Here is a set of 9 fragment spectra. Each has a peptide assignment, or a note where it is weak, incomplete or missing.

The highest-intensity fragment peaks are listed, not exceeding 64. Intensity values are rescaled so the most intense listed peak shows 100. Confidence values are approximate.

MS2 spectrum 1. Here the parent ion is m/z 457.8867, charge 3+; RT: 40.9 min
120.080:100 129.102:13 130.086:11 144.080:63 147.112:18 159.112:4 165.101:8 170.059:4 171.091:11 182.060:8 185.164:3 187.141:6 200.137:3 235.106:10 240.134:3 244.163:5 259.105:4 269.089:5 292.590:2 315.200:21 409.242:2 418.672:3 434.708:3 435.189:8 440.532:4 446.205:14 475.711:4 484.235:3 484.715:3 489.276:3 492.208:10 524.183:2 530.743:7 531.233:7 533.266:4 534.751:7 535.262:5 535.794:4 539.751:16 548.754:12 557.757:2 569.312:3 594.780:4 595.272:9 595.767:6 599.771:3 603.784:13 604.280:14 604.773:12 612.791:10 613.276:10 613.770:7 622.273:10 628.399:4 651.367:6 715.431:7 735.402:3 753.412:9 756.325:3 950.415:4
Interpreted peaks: 120.08 = imm F, 147.11 = y1+, 539.75 = y9-H2O++, 604.28 = y10-NH3++, 129.10 = y1-H2O+, 603.78 = y10-H2O++, 548.75 = y9++, 130.09 = y1-NH3+, 612.79 = y10++, 259.11 = b2-NH3+, 484.24 = y8++, 434.71 = y7++
Match: FQEVLVDNLEK + a calcium ion in place of two protons (+37.947 Da) (site open)
Assignment confidence: fair
Lower-ranked matches: nothing close

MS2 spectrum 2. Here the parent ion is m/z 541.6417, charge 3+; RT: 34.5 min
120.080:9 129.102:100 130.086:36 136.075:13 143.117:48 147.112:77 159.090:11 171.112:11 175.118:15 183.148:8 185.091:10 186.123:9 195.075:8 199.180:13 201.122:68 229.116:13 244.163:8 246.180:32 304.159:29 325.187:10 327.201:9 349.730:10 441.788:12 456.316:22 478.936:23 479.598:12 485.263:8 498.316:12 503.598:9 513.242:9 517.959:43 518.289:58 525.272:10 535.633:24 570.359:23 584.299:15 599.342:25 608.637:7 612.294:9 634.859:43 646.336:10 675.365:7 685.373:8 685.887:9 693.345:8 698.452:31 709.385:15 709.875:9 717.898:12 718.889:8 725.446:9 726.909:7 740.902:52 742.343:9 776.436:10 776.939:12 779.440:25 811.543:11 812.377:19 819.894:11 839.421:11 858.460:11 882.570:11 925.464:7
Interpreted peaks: 129.10 = y1-H2O+, 147.11 = y1+, 518.29 = y15+++ iso1, 143.12 = a2+, 634.86 = y12++, 517.96 = y15+++, 130.09 = y1-NH3+, 246.18 = y2+, 698.45 = y6+, 599.34 = y11++, 535.63 = precursor-H2O+++, 570.36 = y5+, 456.32 = y4+, 812.38 = b9+, 584.30 = b12++, 776.94 = y15++ iso1, 441.79 = y8++, 717.90 = y14-H2O++, 811.54 = y7+, 882.57 = y8+, 171.11 = b2+, 349.73 = y6++, 776.44 = y15++, 185.09 = int. T(-18.01)T, 325.19 = int. NPL, 612.29 = b7+, 925.46 = b10+, 726.91 = y14++
Match: AVT(-18.01)TAGEEALKNPLVK
Assignment confidence: tentative
Lower-ranked matches: AVTT(-18.01)AGEEALKNPLVK, speculative

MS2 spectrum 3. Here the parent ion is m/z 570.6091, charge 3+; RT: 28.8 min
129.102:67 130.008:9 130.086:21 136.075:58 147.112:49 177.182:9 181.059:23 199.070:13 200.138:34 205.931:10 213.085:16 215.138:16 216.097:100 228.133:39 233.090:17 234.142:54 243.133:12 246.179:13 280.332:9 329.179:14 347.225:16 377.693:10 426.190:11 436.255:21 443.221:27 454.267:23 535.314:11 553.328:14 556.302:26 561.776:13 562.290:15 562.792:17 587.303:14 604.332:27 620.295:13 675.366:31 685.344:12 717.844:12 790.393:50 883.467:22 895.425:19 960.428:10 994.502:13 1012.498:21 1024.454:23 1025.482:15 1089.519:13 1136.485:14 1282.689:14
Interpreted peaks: 216.10 = b2+, 129.10 = y1-H2O+, 234.14 = y2+, 790.39 = y7+, 147.11 = y1+, 228.13 = int. IN, 200.14 = int. IN-CO, 675.37 = y6+, 443.22 = b4+, 604.33 = y5+, 556.30 = b5+, 1024.45 = y9+, 130.09 = y1-NH3+, 215.14 = int. IE-CO, 347.23 = y3+, 1136.49 = y10-NH3+, 329.18 = b3+, 587.30 = y5-NH3+, 199.07 = b2-NH3+, 685.34 = b6+, 243.13 = int. IE, 426.19 = b4-NH3+
Match: SQINIESM(+15.99)DAQEISK picked at isotope +1
Assignment confidence: firm
Lower-ranked matches: nothing close
Explained intensity: 60%

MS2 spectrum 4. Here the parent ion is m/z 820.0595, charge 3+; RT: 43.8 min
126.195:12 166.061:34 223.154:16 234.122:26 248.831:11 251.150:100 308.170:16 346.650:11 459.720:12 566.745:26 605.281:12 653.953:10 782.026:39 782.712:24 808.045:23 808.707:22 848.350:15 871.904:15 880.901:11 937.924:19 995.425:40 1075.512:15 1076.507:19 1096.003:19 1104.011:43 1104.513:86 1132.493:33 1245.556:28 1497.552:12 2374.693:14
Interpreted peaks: 251.15 = b2+, 1104.51 = y19++ iso1, 1104.01 = y19++, 995.43 = y8+, 782.03 = y20+++, 1132.49 = y9+, 1245.56 = y10+, 566.75 = y9++, 1076.51 = b19++, 308.17 = b3+, 223.15 = a2+, 848.35 = y7+, 1075.51 = y18++
Match: LHGYIDQTNGILHFEDSNPMR picked at isotope +1
Assignment confidence: good
Lower-ranked matches: nothing close
Explained intensity: 62%

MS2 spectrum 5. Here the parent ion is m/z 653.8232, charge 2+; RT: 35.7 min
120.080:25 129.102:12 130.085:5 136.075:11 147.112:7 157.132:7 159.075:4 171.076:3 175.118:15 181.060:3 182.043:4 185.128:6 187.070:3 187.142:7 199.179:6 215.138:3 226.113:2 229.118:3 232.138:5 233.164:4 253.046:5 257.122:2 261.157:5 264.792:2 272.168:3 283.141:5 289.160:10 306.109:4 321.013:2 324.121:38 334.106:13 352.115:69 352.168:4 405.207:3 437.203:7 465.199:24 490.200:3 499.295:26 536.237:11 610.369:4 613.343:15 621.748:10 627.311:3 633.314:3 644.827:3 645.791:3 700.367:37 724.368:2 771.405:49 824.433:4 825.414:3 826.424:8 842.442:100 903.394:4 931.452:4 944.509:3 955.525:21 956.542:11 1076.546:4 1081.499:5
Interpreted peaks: 842.44 = y9+, 352.12 = b3+, 771.41 = y8+, 324.12 = a3+, 700.37 = y7+, 499.30 = y5+, 465.20 = b4+, 955.53 = y10+, 613.34 = y6+, 175.12 = y1+, 334.11 = b3-H2O+, 536.24 = b5+, 289.16 = y3+, 437.20 = a4+, 157.13 = int. IA-CO, 185.13 = int. IA, 253.05 = b2+, 232.14 = y2+, 824.43 = y9-H2O+, 159.08 = int. AS, 825.41 = y9-NH3+
Match: C(+47.98)TVIAASNPIGGR
Assignment confidence: good
Lower-ranked matches: nothing close
Explained intensity: 70%

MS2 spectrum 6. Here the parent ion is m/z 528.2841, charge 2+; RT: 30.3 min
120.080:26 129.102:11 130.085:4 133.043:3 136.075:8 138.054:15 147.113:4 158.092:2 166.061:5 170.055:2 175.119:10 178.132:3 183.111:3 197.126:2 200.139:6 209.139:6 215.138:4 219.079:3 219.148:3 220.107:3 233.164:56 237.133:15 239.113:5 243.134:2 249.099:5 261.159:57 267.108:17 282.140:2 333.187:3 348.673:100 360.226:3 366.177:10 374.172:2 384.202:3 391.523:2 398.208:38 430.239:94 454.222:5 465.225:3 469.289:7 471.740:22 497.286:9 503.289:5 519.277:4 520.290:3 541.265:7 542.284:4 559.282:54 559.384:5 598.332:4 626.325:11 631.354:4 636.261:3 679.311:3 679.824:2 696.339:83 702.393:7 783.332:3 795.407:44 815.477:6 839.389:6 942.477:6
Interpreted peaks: 348.67 = y6++, 430.24 = y4+, 696.34 = y6+, 261.16 = b2+, 233.16 = a2+, 559.28 = y5+, 795.41 = y7+, 398.21 = y7++, 120.08 = imm F, 471.74 = y8++, 267.11 = int. HE, 237.13 = int. VH, 626.33 = b5+, 175.12 = y1+, 366.18 = int. VHE, 497.29 = b4+, 541.27 = y5-H2O+, 469.29 = a4+, 942.48 = y8+, 209.14 = int. VH-CO, 239.11 = int. HE-CO, 249.10 = int. HE-H2O, 598.33 = a5+, 519.28 = precursor-H2O++, 333.19 = y3+, 679.31 = y6-NH3+, 384.20 = int. FVH, 360.23 = b3+, 158.09 = y1-NH3+
Match: LFVHEPASR
Assignment confidence: firm
Lower-ranked matches: nothing close
Explained intensity: 83%

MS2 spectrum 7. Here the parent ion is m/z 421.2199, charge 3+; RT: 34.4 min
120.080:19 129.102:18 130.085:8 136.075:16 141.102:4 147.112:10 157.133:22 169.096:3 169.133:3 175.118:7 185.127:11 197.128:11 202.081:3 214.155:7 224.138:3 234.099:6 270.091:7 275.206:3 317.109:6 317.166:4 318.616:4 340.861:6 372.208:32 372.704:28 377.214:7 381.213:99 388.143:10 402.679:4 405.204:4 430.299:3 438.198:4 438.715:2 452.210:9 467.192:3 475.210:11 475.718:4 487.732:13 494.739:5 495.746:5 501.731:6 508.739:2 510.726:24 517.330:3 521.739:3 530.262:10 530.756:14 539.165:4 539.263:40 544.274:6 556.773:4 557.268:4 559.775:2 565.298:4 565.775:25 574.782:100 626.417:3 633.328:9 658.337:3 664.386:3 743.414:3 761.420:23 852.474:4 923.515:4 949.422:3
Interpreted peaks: nothing assigned
Match: none found

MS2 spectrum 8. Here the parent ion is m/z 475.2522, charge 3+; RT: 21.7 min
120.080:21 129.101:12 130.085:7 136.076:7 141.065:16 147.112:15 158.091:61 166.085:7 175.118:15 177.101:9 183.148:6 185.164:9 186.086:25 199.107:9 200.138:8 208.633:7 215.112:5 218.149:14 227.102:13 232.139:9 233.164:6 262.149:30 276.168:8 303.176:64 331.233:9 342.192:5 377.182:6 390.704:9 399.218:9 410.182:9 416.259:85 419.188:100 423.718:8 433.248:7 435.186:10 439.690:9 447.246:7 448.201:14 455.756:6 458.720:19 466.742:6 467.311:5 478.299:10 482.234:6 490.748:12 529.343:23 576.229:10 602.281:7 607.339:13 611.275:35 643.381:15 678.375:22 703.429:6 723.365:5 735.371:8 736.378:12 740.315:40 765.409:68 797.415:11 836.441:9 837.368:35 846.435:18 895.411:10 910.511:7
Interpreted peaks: 416.26 = y4+, 303.18 = y3+, 158.09 = y1-NH3+, 529.34 = y5+, 643.38 = y6+, 175.12 = y1+, 448.20 = b7++, 797.42 = b7-H3PO4+, 399.22 = b7-H3PO4++, 232.14 = y2+, 439.69 = b7-NH3++, 208.63 = y4++, 910.51 = b8-H3PO4+, 455.76 = b8-H3PO4++, 467.31 = b4-H3PO4+, 215.11 = y2-NH3+, 342.19 = b6-H3PO4++
Match: RKS(+79.97)LSENIIAGR
Assignment confidence: tentative
Lower-ranked matches: RKSLS(+79.97)ENIIAGR, tentative

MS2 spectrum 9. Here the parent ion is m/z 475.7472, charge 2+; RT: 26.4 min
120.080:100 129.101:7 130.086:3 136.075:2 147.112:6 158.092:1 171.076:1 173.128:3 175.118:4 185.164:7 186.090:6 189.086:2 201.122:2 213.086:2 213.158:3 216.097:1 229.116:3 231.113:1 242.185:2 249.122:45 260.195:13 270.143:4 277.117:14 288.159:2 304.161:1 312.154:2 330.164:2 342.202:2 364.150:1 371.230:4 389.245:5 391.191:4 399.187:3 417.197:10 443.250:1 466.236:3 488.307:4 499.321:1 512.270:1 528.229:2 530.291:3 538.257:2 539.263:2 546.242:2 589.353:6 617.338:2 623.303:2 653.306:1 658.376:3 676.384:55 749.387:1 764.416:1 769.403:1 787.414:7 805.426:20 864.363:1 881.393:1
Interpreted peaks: nothing assigned
Match: unassigned

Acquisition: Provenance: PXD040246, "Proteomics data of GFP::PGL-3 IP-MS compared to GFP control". Species of origin: Caenorhabditis elegans. Embryo extracts incubated with GFP-Trap beads, washed, boiled in SDS buffer, SDS-PAGE and in-gel digestion; nanoLC (C18, 73-min gradient) on Orbitrap Exploris 480 with FAIMS Pro (CV -45/-65), DDA, label-free quantification. The sample: material: embryos; treatment: heat stress (26 °C); extract: GFP-Trap immunoprecipitation. The digestion used trypsin. Mass spectrometer: Orbitrap Exploris 480. Fragmentation method: HCD.